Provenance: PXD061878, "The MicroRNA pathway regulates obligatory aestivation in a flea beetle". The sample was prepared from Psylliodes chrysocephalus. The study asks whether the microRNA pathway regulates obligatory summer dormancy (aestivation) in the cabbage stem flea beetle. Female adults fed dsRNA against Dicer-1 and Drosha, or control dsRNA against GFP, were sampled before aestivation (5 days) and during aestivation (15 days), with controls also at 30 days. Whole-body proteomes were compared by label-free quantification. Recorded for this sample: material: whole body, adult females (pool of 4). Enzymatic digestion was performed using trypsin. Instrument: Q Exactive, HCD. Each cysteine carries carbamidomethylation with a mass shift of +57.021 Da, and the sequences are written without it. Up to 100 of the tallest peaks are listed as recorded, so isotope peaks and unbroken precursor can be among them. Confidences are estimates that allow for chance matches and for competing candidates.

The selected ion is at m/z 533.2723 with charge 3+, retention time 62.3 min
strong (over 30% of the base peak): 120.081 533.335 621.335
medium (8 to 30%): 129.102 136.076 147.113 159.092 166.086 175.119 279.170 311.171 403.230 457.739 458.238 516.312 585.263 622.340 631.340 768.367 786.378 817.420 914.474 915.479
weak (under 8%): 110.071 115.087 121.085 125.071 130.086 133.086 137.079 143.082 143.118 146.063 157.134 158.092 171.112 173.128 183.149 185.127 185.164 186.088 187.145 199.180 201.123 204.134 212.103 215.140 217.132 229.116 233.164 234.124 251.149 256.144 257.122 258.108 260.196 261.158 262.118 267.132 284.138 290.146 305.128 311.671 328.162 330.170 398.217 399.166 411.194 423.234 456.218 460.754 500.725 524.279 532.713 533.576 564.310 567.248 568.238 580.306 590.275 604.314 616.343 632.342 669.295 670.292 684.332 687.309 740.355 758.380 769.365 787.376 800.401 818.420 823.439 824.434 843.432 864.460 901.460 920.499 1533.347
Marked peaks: 631.340 y(5), 175.119 y(1), 914.474 y(7), 516.312 y(4), 457.739 y(7) 2+, 817.420 y(6), 159.092 W immonium, 915.479 y(7) isotope, 403.230 y(3), 585.263 b(6), 458.238 y(7) 2+ isotope, 399.166 internal PWD, 632.342 y(5) isotope, 800.401 y(6)-NH3, 818.420 y(6) isotope, 684.332 b(7), 143.082 b(2), 456.218 b(5), 257.122 internal AGQ, 568.238 b(6)-NH3, 115.087 a(2), 125.071 b(2)-H2O, 158.092 y(1)-NH3, 290.146 y(2), 567.248 b(6)-H2O, 328.162 b(4)
Matches:
* AAGQQEVPWDILDR, near certain
Mods: none
Formula: C70H108N20O23
Explained intensity: 30%
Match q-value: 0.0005
From protein: D-beta-hydroxybutyrate dehydrogenase, mitochondrial (PSYICH_LOCUS14225, A0A9P0GFN1)
Location: 44-57
Species: Psylliodes chrysocephalus
Measured neutral mass: 1596.795 Da
Order not shown by the fragments: G3-Q4